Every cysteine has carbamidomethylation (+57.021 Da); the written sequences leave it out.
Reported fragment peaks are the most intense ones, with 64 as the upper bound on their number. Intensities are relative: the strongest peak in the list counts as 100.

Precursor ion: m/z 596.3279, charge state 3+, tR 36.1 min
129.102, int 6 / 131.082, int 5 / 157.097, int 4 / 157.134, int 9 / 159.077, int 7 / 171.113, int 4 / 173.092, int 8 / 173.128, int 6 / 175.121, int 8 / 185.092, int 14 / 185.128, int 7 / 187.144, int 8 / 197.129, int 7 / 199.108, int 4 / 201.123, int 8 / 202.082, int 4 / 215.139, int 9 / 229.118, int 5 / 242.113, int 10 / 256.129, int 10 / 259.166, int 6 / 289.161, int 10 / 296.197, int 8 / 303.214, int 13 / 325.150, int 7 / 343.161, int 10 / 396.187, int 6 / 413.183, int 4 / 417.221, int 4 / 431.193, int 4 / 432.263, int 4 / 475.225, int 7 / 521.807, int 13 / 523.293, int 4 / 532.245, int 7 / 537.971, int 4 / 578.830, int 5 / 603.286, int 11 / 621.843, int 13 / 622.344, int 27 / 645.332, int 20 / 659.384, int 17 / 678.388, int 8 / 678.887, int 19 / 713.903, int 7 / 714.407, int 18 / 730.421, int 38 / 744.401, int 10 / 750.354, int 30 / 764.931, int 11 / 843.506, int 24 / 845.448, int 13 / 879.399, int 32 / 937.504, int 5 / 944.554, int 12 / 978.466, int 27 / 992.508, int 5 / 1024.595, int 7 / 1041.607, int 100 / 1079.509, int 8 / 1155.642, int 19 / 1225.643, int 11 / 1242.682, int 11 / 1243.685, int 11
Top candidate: ASTTAISNPTLANIEKR
Est. probability: 99%
Not ruled out: none in contention
Monoisotopic mass: 1785.9585 Da; Mass error: +1.9 ppm; Share of listed intensity explained: 50%; Bonds covered: 12 of 16; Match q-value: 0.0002; Taxon: Sordaria macrospora; Neutral mass: 1785.962 Da; Peptide ends: one end was not made by the enzyme
Ions assigned:
  175.121 y1 +R
  303.214 y2 +K
  659.384 y5 +NIE
  730.421 y6 +A
  843.506 y7 +L
  944.554 y8 +T
  1041.607 y9 +P
  1155.642 y10 +N
  1242.682 y11 +S
  621.843 y11^2+
  678.388 y12^2+ +I
  713.903 y13^2+ +A
  159.077 b2 +AS
  242.113 b3-H2O
  343.161 b4-H2O
  131.082 a2
  157.134 int. AI-CO
  171.113 int. PT-CO
  173.092 int. TA
  173.128 int. IS-CO
  185.128 int. AI
  187.144 int. TL-CO
  197.129 int. TL-H2O
  199.108 int. PT
  201.123 int. IS
  202.082 int. SN
  215.139 int. TL
  1243.685 y11 M+1

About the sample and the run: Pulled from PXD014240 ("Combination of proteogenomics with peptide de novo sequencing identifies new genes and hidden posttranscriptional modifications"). The sample originates from Sordaria macrospora. Protease used: trypsin.